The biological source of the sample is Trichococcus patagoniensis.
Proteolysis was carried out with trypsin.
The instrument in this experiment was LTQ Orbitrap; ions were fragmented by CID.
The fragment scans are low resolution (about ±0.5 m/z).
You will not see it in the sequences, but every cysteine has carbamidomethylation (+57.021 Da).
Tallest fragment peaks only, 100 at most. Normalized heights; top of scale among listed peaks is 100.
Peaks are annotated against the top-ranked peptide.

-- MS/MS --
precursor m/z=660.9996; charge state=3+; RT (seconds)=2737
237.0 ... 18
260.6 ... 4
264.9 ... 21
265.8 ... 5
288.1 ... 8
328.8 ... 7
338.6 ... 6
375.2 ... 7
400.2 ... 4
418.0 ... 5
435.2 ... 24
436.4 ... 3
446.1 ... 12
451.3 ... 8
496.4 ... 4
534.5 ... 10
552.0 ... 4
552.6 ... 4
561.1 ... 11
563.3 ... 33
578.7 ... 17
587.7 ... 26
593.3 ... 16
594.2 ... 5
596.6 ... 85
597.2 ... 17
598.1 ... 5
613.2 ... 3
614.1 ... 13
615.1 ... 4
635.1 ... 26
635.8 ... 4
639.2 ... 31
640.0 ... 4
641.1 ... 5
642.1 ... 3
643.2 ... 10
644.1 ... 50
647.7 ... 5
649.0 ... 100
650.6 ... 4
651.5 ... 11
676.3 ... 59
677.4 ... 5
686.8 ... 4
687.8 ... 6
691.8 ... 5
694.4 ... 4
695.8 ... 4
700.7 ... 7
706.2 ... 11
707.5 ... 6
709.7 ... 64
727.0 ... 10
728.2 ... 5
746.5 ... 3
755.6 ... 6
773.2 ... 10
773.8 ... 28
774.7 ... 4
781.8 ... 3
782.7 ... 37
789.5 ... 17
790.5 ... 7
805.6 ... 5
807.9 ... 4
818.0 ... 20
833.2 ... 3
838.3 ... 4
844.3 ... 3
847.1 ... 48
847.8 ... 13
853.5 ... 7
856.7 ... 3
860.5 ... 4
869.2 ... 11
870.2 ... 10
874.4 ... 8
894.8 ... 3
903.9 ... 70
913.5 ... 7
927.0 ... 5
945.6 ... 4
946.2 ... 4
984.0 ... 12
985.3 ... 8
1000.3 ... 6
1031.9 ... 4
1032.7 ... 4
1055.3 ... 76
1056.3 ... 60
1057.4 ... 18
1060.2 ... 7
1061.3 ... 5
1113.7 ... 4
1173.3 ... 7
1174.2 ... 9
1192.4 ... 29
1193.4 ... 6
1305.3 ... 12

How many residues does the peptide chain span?
It has 18 residues.

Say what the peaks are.
- 288.1: y2
- 435.2: y3
- 563.3: y4
- 676.3: y5
- 338.6: y5^2
- 789.5: y6
- 860.5: y7
- 782.7: y13^2
- 818.0: y14^2
- 853.5: y15^2
- 561.1: b11^2
- 1192.4: b12
- 596.6: b12^2
- 709.7: b14^2
- 847.1: b16^2
- 400.2: b5-H2O
- 587.7: b12-H2O^2
- 903.9: b17^2 or y16^2
- 677.4: y5 13C
- 790.5: y6 13C
- 1193.4: b12 13C

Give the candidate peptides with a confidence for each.
SSTAAGDRMDEAIIQFIR
How sure: 99%

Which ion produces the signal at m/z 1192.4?
mz=1192.4; ion=b12; description=the first 12 residues (SSTAAGDRMDEA), charge 1+

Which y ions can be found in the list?
y2, y3, y4, y5, y6, y7, y13, y14 and y15.

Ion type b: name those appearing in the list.
b11, b12, b14 and b16.